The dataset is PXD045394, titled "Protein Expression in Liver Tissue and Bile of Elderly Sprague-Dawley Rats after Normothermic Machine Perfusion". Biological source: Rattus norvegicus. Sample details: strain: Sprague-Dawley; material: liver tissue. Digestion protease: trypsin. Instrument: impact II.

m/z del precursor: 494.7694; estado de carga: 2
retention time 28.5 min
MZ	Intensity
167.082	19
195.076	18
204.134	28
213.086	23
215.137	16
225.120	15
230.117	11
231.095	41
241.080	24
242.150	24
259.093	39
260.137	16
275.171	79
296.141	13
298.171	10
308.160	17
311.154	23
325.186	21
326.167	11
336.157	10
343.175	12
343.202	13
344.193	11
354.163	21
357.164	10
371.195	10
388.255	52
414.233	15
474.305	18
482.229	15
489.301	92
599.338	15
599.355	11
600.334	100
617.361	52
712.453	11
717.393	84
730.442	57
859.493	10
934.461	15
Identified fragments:
- 204.134: y2
- 275.171: y3
- 388.255: y4
- 489.301: y5
- 617.361: y6
- 730.442: y7
- 859.493: y8
- 259.093: b2
- 599.355: y6-H2O
- 600.334: y6-NH3
- 241.080: b2-H2O
- 354.163: b3-H2O
- 482.229: b4-H2O
- 231.095: a2
- 215.137: int TL
- 242.150: int LQ
- 371.195: int ELQ
- 414.233: int QTLA
Match: EELQTLAGK - 0.99
Modifications: none
Chemical formula: C42H73N11O16
Monoisotopic mass: 987.5237 Da
Precursor mass error: +0.6 ppm
Share of listed intensity explained: 63%
Specificity: one end was not made by the enzyme
Order taken from the database: G8-K9